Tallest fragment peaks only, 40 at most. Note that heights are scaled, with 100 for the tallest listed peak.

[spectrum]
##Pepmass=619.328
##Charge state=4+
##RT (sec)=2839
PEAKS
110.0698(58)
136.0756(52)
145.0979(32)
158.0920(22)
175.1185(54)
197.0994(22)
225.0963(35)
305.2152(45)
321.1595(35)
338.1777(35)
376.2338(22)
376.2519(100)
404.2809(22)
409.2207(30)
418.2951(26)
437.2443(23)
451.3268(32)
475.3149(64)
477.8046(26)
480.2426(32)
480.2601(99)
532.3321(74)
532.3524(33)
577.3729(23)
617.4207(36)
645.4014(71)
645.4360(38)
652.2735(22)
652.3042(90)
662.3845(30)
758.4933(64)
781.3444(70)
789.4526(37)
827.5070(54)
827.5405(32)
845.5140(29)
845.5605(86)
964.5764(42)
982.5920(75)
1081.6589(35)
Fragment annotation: immonium H 110.0698, immonium Y 136.0756, y1-NH3 158.0920, y1 175.1185, internal SH 225.0963, y2-NH3 321.1595, y2 338.1777, b1 376.2519, y3 409.2207, b2 475.3149, y4 480.2601, b3 532.3321, b4 645.4360, y6 652.3042, b5 758.4933, y7 781.3444, b6-H2O 827.5405, b7-H2O 964.5764, b7 982.5920, b8 1081.6589
First choice: [iTRAQ8plex]-AVGLISHVLEQNQEGDAAYR
Probability correct: 99%
Elemental formula: C100[13C]7H172N31[15N]O35
Bond coverage: 13 of 19
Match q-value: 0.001
Protein: AU RNA binding methylglutaconyl-CoA hydratase (AUH, A0ABI7WWN2)
Residues: 250-269
Taxon: Felis catus
Observed mass: 2473.283 Da
Order not shown by the fragments: S6-H7, L9-Q13, G15-D16

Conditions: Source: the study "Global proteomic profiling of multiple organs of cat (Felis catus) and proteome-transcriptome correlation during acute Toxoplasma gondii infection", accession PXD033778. The biological material was derived from Felis catus. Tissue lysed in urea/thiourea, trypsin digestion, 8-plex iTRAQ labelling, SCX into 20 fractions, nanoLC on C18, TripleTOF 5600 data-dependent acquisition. Sample conditions: time: 7 days post-infection. For digestion, trypsin was used. MS instrument: TripleTOF 5600.